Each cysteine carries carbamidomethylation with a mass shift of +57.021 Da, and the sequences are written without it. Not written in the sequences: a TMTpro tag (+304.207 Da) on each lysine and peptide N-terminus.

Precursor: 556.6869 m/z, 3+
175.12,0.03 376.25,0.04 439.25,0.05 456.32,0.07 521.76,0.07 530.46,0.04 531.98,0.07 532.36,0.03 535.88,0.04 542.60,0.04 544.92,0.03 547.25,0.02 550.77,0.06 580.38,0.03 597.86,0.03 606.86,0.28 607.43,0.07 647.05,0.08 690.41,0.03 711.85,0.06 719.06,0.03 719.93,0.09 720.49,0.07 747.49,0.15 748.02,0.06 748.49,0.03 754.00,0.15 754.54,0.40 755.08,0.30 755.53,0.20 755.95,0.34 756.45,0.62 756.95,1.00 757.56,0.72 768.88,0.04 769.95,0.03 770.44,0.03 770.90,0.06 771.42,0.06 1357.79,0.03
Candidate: AGFLSKPLAR, probable, 90%
Precursor error: +0.5 ppm | Share of listed intensity explained: 16% | Cleavages seen: 5 of 9 | Protein match: Xaa-Pro dipeptidyl-peptidase C-terminal domain-containing protein (KY5_7108, A0A291QKT7) | Position in protein: 458-467 | Species: Streptomyces formicae | Measured neutral mass: 1667.039 Da
Ions assigned:
- 606.86: b6^2
- 747.49: b9^2
- 456.32: y4
- 550.77: parent-H2O^3
- 711.85: b8^2
- 439.25: y4-NH3
- 376.25: b1
- 535.88: y7-H2O^2
- 544.92: y7^2
- 580.38: b3
- 597.86: b6-H2O^2
- 175.12: y1

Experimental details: Sample: Streptomyces formicae. The sample: material: whole-cell biomass; medium: SFM agar; time: 5 days growth. The digestion used trypsin. Tandem mass spectra were obtained on Orbitrap Eclipse by means of CID fragmentation. Fragment m/z values are accurate only to about 0.5.